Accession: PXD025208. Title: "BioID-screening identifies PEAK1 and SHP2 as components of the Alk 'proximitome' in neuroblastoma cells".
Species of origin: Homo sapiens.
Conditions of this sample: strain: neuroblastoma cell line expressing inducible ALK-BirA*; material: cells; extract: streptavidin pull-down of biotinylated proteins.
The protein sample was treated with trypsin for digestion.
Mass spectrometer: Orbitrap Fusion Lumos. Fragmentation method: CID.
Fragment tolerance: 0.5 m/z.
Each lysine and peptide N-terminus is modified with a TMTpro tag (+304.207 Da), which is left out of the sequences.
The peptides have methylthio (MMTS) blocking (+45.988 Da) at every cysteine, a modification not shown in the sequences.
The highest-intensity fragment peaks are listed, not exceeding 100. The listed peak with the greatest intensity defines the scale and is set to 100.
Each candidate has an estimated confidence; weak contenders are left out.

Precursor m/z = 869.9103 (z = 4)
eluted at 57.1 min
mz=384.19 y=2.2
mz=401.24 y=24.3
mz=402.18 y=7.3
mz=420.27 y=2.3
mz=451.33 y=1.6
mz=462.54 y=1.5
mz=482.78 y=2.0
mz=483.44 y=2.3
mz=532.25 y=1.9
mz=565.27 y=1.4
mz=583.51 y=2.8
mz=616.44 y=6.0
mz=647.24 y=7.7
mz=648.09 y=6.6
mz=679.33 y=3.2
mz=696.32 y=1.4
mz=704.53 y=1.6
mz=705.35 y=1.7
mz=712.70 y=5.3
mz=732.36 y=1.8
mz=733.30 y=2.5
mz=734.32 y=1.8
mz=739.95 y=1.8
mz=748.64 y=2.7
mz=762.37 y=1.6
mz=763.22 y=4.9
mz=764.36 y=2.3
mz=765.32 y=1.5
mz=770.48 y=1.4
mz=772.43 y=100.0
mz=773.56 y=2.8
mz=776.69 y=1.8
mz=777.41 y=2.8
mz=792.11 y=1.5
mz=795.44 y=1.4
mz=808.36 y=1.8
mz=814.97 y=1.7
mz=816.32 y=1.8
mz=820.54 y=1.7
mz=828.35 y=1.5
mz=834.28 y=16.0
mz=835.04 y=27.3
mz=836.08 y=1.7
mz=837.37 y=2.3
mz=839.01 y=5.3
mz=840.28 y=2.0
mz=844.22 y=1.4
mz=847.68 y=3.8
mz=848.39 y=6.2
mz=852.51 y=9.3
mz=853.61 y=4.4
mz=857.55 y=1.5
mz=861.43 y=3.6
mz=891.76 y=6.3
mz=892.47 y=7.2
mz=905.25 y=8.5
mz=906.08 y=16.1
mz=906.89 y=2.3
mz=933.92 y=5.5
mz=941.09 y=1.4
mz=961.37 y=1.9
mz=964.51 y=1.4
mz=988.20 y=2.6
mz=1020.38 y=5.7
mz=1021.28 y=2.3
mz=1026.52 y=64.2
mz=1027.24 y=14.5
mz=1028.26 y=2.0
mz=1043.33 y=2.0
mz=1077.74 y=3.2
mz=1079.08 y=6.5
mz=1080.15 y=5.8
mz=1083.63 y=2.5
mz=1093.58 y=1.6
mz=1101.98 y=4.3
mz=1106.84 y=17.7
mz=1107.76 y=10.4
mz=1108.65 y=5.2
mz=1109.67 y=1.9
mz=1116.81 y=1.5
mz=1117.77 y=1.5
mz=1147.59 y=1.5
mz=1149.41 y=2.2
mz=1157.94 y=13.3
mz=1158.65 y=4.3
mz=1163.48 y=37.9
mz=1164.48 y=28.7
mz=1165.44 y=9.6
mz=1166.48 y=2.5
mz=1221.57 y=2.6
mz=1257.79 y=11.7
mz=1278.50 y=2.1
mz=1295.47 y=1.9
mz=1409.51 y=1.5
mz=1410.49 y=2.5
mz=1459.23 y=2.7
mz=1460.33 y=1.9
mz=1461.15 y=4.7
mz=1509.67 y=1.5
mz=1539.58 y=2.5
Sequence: DKALEEEEDDRPYDPEEEYDPER
Reliability: high, 99%
Modified residues: only the fixed ones; Calculated monoisotopic mass: 3475.6036 Da; Mass error: +2.4 ppm; Explained intensity: 52%; Source protein: Death-inducer obliterator 1 (DIDO1, Q9BTC0); Residues: 1373-1395
Assigned peaks: 401.24 y3+ +PER, 679.33 y5+ +YD, 1163.48 y9+, 1278.50 y10+ +D, 905.25 y14++, 1027.24 y16++ +ED, 420.27 b1+ +D, 852.51 b2+ +K, 583.51 b5++ +ALE, 1157.94 b14++, 772.43 b14+++, 1026.52 b20+++, 384.19 y3-NH3+, 834.28 b9++ or b2-H2O+, 402.18 y3+ isotope, 853.61 b2+ isotope, 1164.48 y9+ isotope